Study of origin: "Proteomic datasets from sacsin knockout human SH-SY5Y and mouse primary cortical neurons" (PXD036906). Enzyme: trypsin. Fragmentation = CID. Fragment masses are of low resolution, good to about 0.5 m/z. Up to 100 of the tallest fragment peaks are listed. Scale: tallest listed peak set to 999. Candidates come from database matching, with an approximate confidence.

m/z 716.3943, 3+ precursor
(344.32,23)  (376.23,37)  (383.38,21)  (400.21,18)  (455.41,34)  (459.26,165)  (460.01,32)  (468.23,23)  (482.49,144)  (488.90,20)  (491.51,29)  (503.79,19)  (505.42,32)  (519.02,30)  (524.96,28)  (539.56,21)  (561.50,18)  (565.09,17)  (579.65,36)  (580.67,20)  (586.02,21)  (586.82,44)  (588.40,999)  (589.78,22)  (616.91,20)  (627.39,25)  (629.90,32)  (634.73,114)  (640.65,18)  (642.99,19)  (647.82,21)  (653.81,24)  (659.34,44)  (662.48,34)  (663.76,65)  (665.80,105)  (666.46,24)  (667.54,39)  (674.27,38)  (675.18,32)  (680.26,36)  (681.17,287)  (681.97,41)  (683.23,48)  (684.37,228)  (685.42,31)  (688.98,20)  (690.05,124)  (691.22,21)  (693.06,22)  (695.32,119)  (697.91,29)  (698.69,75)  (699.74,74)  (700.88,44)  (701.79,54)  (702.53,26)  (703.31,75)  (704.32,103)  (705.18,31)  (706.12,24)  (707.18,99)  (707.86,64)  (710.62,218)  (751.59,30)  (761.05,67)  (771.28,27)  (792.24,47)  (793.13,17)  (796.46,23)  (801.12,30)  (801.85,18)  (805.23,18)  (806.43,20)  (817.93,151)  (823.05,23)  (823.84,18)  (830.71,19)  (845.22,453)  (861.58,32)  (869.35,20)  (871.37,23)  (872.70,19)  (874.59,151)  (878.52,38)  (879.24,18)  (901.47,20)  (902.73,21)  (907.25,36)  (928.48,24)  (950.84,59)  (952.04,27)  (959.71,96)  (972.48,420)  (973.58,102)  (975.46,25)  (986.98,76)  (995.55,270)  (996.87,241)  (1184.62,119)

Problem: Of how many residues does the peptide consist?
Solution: 14 residues long.

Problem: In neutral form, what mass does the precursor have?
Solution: 2146.161 Da, from (m/z − 1.00728) × 3.

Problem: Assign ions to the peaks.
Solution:
627.39 y5
972.48 y8
1184.62 y10
845.22 y12 2+
344.32 b1
459.26 b2
482.49 b4 2+
704.32 b8 2+
817.93 b10 2+
874.59 b11 2+
695.32 b8-H2O 2+
588.40 b6 2+ or b3-H2O
710.62 precursor-H2O 3+
973.58 y8 13C

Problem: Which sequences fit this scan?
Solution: [+229.1629]-NDFK[+229.1629]PDTMINLPQR (near certain, 99%)

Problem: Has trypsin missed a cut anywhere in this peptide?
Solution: Missed cleavages: none.

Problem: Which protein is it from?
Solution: RIKEN cDNA D430041D05 gene (D430041D05Rik, A0A2R8VKG2), residues 1461 to 1474; number of other genes with the same peptide: 1.

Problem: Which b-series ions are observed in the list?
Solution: b1, b2, b4, b8, b10 and b11.

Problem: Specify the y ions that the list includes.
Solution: y5, y8, y10 and y12.